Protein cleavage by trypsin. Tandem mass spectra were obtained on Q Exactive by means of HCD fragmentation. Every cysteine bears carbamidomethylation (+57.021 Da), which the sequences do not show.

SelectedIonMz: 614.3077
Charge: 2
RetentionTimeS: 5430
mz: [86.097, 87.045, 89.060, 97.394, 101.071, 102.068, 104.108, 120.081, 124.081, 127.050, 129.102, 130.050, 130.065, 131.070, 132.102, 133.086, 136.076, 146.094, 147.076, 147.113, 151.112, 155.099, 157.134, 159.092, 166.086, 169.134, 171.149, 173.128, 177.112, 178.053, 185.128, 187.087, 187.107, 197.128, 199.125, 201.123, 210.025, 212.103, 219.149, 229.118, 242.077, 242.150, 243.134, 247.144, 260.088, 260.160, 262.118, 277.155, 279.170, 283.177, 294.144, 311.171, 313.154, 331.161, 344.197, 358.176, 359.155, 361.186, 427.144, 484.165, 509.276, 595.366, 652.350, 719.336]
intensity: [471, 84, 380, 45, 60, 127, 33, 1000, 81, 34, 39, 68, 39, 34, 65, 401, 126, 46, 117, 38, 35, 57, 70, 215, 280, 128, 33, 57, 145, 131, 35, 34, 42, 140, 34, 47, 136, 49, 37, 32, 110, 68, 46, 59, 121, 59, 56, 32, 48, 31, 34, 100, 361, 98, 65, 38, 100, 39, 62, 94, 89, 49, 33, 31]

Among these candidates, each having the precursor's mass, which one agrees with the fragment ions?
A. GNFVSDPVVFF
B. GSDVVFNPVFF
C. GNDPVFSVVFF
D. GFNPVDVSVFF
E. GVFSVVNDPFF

B fits best. Compare the matched b and y ions: 2 for A, 6 for B, 2 for C, 2 for D and 2 for E.

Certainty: 99%
Fragment annotation: 166.086 [y1], 313.154 [y2], 509.276 [y4], 260.088 [b3], 359.155 [b4], 719.336 [b7], 127.050 [b2-H2O], 242.077 [b3-H2O], 331.161 [a4], 311.171 [internal-NPV], 344.197 [internal-PVF], 361.186 [internal-VFN], 120.081 [Imm-F]